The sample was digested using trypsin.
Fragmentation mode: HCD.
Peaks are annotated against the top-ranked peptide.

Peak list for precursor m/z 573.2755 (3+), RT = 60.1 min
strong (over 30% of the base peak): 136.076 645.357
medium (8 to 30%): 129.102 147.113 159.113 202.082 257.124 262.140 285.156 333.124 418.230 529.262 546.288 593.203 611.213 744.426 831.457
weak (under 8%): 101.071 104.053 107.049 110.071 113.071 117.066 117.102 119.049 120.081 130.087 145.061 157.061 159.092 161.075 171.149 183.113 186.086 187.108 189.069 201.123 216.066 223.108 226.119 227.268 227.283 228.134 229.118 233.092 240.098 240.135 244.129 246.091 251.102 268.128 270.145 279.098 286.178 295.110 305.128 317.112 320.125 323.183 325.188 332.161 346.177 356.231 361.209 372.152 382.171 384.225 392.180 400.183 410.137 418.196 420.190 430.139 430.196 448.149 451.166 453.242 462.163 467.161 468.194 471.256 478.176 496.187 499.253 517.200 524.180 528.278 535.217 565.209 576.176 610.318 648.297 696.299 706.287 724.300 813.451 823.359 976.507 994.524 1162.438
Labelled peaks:
m/z 147.113: y1 +K
m/z 262.140: y2 +D
m/z 361.209: y3 +V
m/z 418.230: y4 +G
m/z 546.288: y5 +Q
m/z 645.357: y6 +V
m/z 323.183: y6(2+)
m/z 744.426: y7 +V
m/z 831.457: y8 +S
m/z 994.524: y9 +Y
m/z 145.061: b2 +SG
m/z 202.082: b3 +G
m/z 333.124: b4 +M
m/z 496.187: b5 +Y
m/z 611.213: b6 +D
m/z 724.300: b7 +I
m/z 129.102: y1-H2O
m/z 130.087: y1-NH3
m/z 244.129: y2-H2O
m/z 528.278: y5-H2O
m/z 529.262: y5-NH3
m/z 813.451: y8-H2O
m/z 976.507: y9-H2O
m/z 478.176: b5-H2O
m/z 593.203: b6-H2O
m/z 706.287: b7-H2O
m/z 117.066: a2
m/z 305.128: a4
m/z 468.194: a5
m/z 696.299: a7
m/z 159.113: internal-SV-CO
m/z 161.075: internal-GM-CO
m/z 186.086: internal-QG
m/z 187.108: internal-SV
m/z 189.069: internal-GM
m/z 201.123: internal-DI-CO
m/z 223.108: internal-YS-CO
m/z 228.134: internal-VQ
m/z 229.118: internal-DI
m/z 233.092: internal-YS-H2O
m/z 246.091: internal-GGM
m/z 251.102: internal-YS
m/z 279.098: internal-YD
m/z 285.156: internal-VQG
m/z 286.178: internal-SVV
m/z 295.110: internal-MY
m/z 384.225: internal-VVQG
m/z 392.180: internal-YDI
m/z 400.183: internal-QGVD
m/z 410.137: internal-MYD
m/z 467.161: internal-GMYD
m/z 101.071: Q immonium
m/z 104.053: M immonium
m/z 136.076: Y immonium
Top hit: SGGMYDIYSVVQGVDK - 99%
Mods: none | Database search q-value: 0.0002 | Observed mass: 1716.805 Da | Specificity: one end was not made by the enzyme